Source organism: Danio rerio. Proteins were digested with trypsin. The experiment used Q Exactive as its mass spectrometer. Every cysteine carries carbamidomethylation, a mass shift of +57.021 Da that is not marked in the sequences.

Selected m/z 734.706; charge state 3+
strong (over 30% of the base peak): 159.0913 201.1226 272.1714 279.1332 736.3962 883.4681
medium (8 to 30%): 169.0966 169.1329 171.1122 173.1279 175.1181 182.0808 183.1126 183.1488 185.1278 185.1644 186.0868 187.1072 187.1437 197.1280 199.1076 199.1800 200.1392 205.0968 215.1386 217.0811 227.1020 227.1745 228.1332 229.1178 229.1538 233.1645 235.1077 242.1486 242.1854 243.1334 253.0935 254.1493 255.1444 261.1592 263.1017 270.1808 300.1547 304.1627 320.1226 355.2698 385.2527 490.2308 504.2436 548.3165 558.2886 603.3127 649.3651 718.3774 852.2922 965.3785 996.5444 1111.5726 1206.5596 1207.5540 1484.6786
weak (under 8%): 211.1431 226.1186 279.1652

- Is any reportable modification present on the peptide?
  Modifications to report: none.

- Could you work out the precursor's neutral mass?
  The value is 2201.096 Da, the product of (m/z − 1.00728) and 3.

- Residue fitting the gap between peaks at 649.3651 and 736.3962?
  A difference of 87.0311 is observed; it matches serine (S), residue mass 87.0320.

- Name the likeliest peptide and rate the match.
  IKLPEHDEEDLFSTYIPR
Estimated confidence: 99%
Competing matches: none in contention

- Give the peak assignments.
  * 169.1329 = b3-H2O++
* 175.1181 = y1
* 242.1854 = b2
* 255.1444 = y2-NH3
* 272.1714 = y2
* 355.2698 = b3
* 385.2527 = y3
* 548.3165 = y4
* 649.3651 = y5
* 736.3962 = y6
* 883.4681 = y7
* 996.5444 = y8
* 1111.5726 = y9
* 1206.5596 = b10
* 1207.5540 = b10 isotope
* 1484.6786 = y12

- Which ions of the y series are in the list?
  y1, y2, y3, y4, y5, y6, y7, y8, y9 and y12.

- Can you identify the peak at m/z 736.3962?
  m/z 736.3962 corresponds to y6, i.e. the last 6 residues (STYIPR), charge 1+.

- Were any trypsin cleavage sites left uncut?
  The enzyme failed to cut after K2, giving a count of 1.

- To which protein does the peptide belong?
  Amine oxidase (aoc1, A0JMP5), residues 260 to 277.